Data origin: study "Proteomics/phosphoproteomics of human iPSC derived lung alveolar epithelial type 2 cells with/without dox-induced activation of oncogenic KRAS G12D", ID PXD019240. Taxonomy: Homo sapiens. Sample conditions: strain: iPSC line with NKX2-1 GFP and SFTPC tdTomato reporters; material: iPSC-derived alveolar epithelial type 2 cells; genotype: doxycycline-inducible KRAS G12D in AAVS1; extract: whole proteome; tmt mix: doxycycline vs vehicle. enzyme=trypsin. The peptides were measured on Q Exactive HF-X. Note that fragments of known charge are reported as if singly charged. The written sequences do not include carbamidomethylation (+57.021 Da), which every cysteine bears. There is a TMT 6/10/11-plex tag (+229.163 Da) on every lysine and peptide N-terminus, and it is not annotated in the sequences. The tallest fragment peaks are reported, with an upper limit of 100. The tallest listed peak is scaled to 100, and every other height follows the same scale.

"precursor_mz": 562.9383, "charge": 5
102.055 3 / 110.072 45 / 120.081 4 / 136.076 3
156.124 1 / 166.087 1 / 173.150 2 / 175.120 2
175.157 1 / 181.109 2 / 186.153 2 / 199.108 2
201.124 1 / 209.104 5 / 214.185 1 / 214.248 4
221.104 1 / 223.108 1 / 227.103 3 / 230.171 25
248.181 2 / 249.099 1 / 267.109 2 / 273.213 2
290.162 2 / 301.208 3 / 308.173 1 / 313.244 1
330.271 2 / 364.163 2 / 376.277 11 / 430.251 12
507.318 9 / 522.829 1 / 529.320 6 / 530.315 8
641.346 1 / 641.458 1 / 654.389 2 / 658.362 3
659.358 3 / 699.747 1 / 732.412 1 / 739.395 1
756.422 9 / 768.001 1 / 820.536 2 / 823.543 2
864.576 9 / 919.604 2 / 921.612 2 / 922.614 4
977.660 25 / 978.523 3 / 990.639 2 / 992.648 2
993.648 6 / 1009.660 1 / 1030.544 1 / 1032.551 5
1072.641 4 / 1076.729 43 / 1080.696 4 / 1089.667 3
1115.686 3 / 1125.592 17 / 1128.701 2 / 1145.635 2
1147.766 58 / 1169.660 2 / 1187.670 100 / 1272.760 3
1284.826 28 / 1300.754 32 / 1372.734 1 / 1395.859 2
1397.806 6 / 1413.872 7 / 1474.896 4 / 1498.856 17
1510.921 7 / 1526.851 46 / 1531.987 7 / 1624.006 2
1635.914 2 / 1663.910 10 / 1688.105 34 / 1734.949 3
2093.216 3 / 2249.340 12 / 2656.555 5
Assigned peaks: 376.277 (y_1); 507.318 (y_2); 864.576 (y_3); 977.660 (y_4); 1076.729 (y_5); 1147.766 (y_6); 1284.826 (y_7); 1413.872 (y_8); 1510.921 (y_9); 1624.006 (y_10); 301.208 (b_1); 430.251 (b_2); 529.320 (b_3); 658.362 (b_4); 1072.641 (b_6); 1187.670 (b_7); 1300.754 (b_8); 1397.806 (b_9); 1526.851 (b_10); 1663.910 (b_11); 1734.949 (b_12); 1395.859 (y_8-18); 1169.660 (b_7-18); 273.213 (a_1); 1272.760 (a_8); 1498.856 (a_10); 1635.914 (a_11); 181.109 (int HA-28); 199.108 (int PE-28); 209.104 (int HA); 227.103 (int PE); 249.099 (int EH-18); 267.109 (int EH); 308.173 (int HAV); 364.163 (int PEH); 530.315 (int GKD); 641.458 (int AVLK); 659.358 (int EGKD); 102.055 (immonium E); 110.072 (immonium H); 230.171 (cleaved tag)
Peptide matches:
1. AEVEGKDLPEHAVLKMK	very high
Chemical formula: C115[13C]16H220N26[15N]4O34S | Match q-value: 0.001 | Protein match: Heterogeneous nuclear ribonucleoprotein U (HNRNPU, Q00839) | Stretches of unproven order: G5-K6